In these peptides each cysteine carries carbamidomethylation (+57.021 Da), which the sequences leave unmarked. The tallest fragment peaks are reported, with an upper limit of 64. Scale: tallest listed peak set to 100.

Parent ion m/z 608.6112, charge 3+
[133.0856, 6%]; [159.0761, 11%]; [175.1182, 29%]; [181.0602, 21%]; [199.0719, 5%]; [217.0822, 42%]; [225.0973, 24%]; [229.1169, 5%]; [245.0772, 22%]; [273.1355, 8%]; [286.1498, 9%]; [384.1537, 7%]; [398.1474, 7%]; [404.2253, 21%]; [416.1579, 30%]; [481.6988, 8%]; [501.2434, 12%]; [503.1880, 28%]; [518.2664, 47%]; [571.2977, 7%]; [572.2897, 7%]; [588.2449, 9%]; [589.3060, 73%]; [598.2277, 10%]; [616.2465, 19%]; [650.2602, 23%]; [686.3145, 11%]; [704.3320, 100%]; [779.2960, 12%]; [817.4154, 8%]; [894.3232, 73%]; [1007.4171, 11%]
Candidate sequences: {"DEFSHYDLLDANTQR": "99%"}
PTMs: none; Theoretical neutral mass: 1822.8122 Da; Backbone bonds with an ion: 10 of 14; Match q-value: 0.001; Precursor neutral mass: 1822.812 Da; Specificity: one end was not made by the enzyme; Stretches of unproven order: D1-E2, F3-H5, T13-Q14
Labelled peaks: 175.1182: y1; 217.0822: a2; 225.0973: internal-SH; 229.1169: internal-DL; 245.0772: b2; 286.1498: y2-17; 404.2253: y3; 416.1579: internal-HYD; 501.2434: y4-17; 503.1880: internal-SHYD; 518.2664: y4; 571.2977: y5-18; 572.2897: y5-17; 588.2449: a5; 589.3060: y5; 598.2277: b5-18; 616.2465: b5; 686.3145: y6-18; 704.3320: y6; 779.2960: b6; 817.4154: y7; 894.3232: b7; 1007.4171: b8

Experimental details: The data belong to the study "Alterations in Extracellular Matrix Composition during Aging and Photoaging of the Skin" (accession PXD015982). Organism of origin: Homo sapiens. Cryo-milled skin was extracted step-wise into a cellular fraction (NaCl/CHAPS), a soluble ECM fraction (chaotrope) and an insoluble ECM fraction (CNBr digest). Each fraction was digested by FASP with trypsin and analysed by nanoLC C18 120-min gradient on an LTQ Orbitrap Velos with top-20 CID. Experimental condition: material: skin, forearm (sun-exposed); extract: insoluble ECM fraction (CNBr digest). Cleavage enzyme: trypsin. Acquisition instrument: LTQ Orbitrap Velos.